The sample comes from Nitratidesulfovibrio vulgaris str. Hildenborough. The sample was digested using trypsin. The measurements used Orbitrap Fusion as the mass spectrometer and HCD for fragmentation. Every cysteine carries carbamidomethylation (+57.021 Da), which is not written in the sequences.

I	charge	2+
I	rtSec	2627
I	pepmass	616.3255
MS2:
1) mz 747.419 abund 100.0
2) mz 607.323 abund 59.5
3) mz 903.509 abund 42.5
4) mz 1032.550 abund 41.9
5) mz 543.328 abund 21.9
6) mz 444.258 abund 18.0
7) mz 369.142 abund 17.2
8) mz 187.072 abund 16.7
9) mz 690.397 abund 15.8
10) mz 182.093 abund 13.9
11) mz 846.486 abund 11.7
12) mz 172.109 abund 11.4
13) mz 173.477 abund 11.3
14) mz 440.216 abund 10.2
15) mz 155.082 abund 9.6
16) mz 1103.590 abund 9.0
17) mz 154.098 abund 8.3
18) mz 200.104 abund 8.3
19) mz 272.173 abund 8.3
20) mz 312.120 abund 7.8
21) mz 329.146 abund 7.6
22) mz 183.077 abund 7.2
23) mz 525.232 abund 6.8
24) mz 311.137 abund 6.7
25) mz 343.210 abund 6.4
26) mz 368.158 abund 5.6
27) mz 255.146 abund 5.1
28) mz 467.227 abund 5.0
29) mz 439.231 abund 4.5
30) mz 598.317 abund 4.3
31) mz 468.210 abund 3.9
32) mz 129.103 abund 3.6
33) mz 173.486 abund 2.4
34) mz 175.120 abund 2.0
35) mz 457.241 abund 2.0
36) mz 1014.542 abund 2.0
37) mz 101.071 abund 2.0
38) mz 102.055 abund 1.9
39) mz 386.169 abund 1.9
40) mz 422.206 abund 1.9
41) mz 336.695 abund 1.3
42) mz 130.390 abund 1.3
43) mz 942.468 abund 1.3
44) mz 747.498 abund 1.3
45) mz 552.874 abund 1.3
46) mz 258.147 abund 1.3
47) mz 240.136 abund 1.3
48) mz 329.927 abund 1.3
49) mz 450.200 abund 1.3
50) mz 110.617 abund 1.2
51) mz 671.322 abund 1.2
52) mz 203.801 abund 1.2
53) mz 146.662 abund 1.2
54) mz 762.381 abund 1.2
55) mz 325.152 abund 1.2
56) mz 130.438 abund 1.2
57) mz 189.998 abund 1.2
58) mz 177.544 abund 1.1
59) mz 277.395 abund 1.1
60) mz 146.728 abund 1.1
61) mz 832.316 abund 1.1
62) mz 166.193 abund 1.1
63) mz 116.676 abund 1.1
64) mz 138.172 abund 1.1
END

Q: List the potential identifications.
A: QAEGVGFVTAPR (99%)

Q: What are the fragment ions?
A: 175.120 (y1), 272.173 (y2), 343.210 (y3), 444.258 (y4), 543.328 (y5), 690.397 (y6), 747.419 (y7), 846.486 (y8), 903.509 (y9), 1032.550 (y10), 1103.590 (y11), 200.104 (b2), 329.146 (b3), 386.169 (b4), 255.146 (y2-NH3), 336.695 (y6-H2O²⁺), 1014.542 (y10-H2O), 182.093 (b2-H2O), 183.077 (b2-NH3), 311.137 (b3-H2O), 312.120 (b3-NH3), 368.158 (b4-H2O), 369.142 (b4-NH3), 467.227 (b5-H2O), 468.210 (b5-NH3), 525.232 (b6-NH3), 671.322 (b7-H2O), 942.468 (b10-H2O), 101.071 (a1), 172.109 (a2), 607.323 (p-H2O²⁺), 187.072 (int(EG)), 102.055 (imm E)

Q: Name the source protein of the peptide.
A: Periplasmic [NiFe] hydrogenase large subunit (hynA-1, Q72AS0), residues 467 to 478.

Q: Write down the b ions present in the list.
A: b2, b3 and b4.